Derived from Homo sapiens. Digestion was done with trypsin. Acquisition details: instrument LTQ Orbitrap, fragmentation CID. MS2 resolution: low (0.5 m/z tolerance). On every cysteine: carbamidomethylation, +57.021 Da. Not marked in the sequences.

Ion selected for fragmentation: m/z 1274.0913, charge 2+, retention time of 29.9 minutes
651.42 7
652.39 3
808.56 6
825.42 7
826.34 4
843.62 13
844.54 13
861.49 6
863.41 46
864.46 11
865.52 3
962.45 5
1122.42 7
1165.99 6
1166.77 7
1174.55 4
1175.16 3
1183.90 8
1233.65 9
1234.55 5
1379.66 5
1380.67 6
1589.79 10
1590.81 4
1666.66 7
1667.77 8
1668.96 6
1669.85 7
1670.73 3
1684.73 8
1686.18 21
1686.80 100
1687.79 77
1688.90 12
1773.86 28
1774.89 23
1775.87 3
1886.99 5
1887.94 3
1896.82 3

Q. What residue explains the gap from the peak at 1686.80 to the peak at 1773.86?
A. Between the peaks lies a gap of 87.06, matching serine (S), for which the residue mass is 87.03.

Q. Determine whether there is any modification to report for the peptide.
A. No, none to report.

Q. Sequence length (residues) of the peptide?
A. Its length is 23 residues.

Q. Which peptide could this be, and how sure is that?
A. SEGSSVNLSPPLEQCVPDRGQQY - confident

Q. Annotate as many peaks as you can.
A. y5 (651.42) | y5 13C (652.39) | b9-H2O or y14^2+ (843.62) | b9 (861.49) | y7 (863.41) | y7 13C (864.46) | y8 (962.45) | y9 (1122.42) | y21^2+ (1165.99) | y10-NH3 (1233.65) | y10-NH3 13C (1234.55) | y11 (1379.66) | y13 (1589.79) | y13 13C (1590.81) | b16-H2O (1666.66) | b16-NH3 (1667.77) | b16-NH3 13C (1668.96) | y14-NH3 (1669.85) | y14-NH3 13C (1670.73) | b16 (1684.73) | y14 (1686.80) | y14 13C (1687.79) | y15 (1773.86) | y15 13C (1774.89) | y16 (1886.99) | y16 13C (1887.94) | b18 (1896.82)

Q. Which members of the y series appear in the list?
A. y5, y7, y8, y9, y11, y13, y14, y15, y16 and y21.